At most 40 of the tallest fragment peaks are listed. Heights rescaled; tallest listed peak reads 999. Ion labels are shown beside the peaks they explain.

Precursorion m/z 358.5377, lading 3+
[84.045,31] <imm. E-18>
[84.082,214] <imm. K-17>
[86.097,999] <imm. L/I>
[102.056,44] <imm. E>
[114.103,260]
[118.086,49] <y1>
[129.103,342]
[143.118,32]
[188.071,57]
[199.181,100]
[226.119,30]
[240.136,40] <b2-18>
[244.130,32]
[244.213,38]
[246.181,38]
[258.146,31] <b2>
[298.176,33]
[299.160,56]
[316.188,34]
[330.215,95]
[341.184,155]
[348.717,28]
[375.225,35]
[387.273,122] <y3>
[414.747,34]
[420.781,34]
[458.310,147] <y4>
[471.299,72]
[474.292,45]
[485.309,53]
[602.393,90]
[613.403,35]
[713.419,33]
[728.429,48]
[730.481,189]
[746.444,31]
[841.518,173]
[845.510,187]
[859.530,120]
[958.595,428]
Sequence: KEQETALRV
Match probability: 0.99
Modified residues: none
Elemental formula: C45H80N14O16
Mass error: +3.3 ppm
Protein match: Integrator complex subunit 11 (INTS11, Q5TA45)
Position in protein: 522-530
Protein's organism: Homo sapiens
Neutral mass: 1072.591 Da

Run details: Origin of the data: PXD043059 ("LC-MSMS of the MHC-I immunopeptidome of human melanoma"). The sample material stems from Homo sapiens. Digestion: none; peptides measured without protease treatment. The spectra were recorded on orbitrap.